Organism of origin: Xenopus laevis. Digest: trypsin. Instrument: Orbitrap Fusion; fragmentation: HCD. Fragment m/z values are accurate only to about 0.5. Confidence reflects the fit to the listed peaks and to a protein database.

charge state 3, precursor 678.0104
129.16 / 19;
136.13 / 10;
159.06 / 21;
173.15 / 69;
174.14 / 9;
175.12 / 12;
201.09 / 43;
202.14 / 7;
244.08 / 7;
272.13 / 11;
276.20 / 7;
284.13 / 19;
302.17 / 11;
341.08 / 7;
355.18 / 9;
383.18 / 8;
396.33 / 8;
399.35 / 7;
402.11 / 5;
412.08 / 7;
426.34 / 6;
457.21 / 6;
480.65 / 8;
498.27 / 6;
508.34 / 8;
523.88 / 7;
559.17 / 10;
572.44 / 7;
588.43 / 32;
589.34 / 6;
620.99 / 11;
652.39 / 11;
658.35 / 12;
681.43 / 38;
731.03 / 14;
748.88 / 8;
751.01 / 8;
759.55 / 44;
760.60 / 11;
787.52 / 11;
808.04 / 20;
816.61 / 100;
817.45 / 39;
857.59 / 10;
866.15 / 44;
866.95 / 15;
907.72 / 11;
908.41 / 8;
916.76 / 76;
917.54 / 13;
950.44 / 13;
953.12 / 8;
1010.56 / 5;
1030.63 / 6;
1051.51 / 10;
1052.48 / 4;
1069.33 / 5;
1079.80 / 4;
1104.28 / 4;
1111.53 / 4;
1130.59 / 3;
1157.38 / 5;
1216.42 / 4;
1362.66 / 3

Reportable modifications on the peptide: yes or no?
Modifications to report: none.

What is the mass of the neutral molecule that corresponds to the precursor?
With 1.00728 as the proton mass, (m/z − 1.00728) × 3 = 2031.009 Da.

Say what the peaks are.
173.15 -> a2, 175.12 -> y1, 201.09 -> b2, 284.13 -> b3-H2O, 302.17 -> b3, 383.18 -> b4-H2O, 396.33 -> y6 2+, 498.27 -> b5-NH3, 523.88 -> y9 2+, 572.44 -> b6, 588.43 -> y10 2+, 681.43 -> y12 2+, 731.03 -> y13 2+, 759.55 -> y14 2+, 816.61 -> y15 2+, 866.15 -> y16 2+, 907.72 -> y17-H2O 2+, 916.76 -> y17 2+, 1111.53 -> b12-NH3

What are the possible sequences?
SLTVNGVADEAALVEECRR
Probability: 99%

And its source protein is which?
DnaJ homolog subfamily B member 6-A isoform X1 (dnajb6.L, A0A8J1KYC6), residues 235 to 253 (not unique: other genes encoding it, 1).

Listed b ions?
b2, b3 and b6.